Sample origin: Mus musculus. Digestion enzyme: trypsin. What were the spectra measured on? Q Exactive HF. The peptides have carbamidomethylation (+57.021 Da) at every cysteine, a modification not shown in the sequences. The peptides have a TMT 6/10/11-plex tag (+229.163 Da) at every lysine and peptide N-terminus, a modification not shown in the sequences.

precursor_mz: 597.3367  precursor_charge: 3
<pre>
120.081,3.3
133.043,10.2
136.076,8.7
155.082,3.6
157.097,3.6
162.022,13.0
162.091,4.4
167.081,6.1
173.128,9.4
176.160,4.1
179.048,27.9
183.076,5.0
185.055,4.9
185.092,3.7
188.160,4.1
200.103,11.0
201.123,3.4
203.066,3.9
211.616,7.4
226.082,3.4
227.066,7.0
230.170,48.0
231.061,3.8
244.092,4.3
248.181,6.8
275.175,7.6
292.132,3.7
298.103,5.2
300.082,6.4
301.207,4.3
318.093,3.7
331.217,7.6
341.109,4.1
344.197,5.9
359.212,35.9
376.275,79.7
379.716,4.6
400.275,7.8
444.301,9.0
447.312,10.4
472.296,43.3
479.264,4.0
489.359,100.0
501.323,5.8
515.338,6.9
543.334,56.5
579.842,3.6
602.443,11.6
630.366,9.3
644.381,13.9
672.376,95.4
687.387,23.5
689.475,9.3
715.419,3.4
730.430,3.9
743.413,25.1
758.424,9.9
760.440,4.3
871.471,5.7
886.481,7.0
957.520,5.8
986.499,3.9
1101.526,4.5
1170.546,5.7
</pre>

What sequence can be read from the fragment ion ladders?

The precursor ion (m/z 597.3367, charge 3+) has a neutral mass of 1788.988 Da.

y series from the C-terminal end, starting value H2O + H+ (19.018):
y1 376.275: +357.257 = K(+229.16)
y2 489.359: +113.084 = L/I
y3 602.443: +113.084 = L/I
y4 689.475: +87.032 = S
MH+ - last y ion: 1100.52 = a gap (residues unknown)

b ions read from the N-terminal end; the starting point is a proton (1.007):
b1 359.212: +358.205 = E with the terminal +229.16
b2 472.296: +113.084 = L/I
b3 543.334: +71.038 = A
b4 672.376: +129.042 = E
b5 743.413: +71.037 = A
b6 871.471: +128.058 = Q
b7 986.499: +115.028 = D
b8 1101.526: +115.027 = D

The matched peptide is ELAEAQDDSILK, calculated mass 1788.987 Da. These steps cannot tell L from I.

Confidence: 0.99
Ions assigned:
489.359 → y2
672.376 → b4
376.275 → y1
543.334 → b3
230.170 → intact tag
472.296 → b2
359.212 → b1
743.413 → b5
644.381 → a4
602.443 → y3
200.103 → internal AQ
173.128 → internal SI-CO
689.475 → y4
444.301 → a2
331.217 → a1
515.338 → a3
300.082 → internal DDS-H2O
1170.546 → b9-H2O
871.471 → b6
185.055 → internal DS-H2O
1101.526 → b8
244.092 → internal QD
203.066 → internal DS
986.499 → b7
231.061 → internal DD
318.093 → internal DDS
201.123 → internal SI
715.419 → a5